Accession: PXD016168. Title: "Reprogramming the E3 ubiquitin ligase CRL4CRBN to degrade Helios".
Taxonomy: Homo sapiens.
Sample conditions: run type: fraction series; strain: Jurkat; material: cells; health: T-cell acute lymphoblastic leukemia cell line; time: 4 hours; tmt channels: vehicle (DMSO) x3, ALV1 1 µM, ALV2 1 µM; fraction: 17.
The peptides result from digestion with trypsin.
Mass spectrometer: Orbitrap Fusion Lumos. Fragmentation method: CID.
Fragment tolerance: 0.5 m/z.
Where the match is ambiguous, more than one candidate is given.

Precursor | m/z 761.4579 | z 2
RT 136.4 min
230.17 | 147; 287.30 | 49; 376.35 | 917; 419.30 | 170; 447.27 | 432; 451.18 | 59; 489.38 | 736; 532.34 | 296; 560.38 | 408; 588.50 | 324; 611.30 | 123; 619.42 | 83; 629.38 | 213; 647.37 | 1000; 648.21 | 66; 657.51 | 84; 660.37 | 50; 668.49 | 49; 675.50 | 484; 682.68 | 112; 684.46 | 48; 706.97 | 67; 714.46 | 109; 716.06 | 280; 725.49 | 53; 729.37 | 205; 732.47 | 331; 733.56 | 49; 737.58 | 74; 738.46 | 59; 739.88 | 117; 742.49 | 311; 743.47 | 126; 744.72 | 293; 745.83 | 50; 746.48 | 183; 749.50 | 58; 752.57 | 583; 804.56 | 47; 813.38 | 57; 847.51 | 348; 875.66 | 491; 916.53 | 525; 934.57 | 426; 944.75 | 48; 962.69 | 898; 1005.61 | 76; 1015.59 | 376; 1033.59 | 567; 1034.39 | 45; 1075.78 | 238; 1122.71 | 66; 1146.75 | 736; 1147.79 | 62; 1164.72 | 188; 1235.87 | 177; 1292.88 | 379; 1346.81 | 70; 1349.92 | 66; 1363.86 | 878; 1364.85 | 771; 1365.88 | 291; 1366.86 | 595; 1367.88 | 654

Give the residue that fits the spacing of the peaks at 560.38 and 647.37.
They sit 86.99 apart, and that matches serine (S) (residue mass 87.03).

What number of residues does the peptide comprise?
It contains 10 residues.

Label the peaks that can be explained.
376.35 y1; 489.38 y2; 588.50 y3; 675.50 y4; 875.66 y6; 962.69 y7; 1075.78 y8; 1235.87 y9; 287.30 b1; 447.27 b2; 560.38 b3; 647.37 b4; 847.51 b6; 934.57 b7; 1033.59 b8; 1146.75 b9; 657.51 y4-H2O; 944.75 y7-H2O; 629.38 b4-H2O; 742.49 b5-H2O; 916.53 b7-H2O; 1015.59 b8-H2O; 419.30 a2; 532.34 a3; 619.42 a4; 1005.61 a8; 752.57 prec-H2O++; 648.21 b4 M+1; 743.47 b5-H2O M+1; 1147.79 b9 M+1

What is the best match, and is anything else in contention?
[+229.1629]-GC[+57.0215]LSISSVLK[+229.1629]
Conf.: 99%

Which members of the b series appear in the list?
b1, b2, b3, b4, b6, b7, b8 and b9.

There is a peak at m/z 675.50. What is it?
Ion: y4. m/z: 675.50. Corresponds to the last 4 residues (SVLK), charge 1+.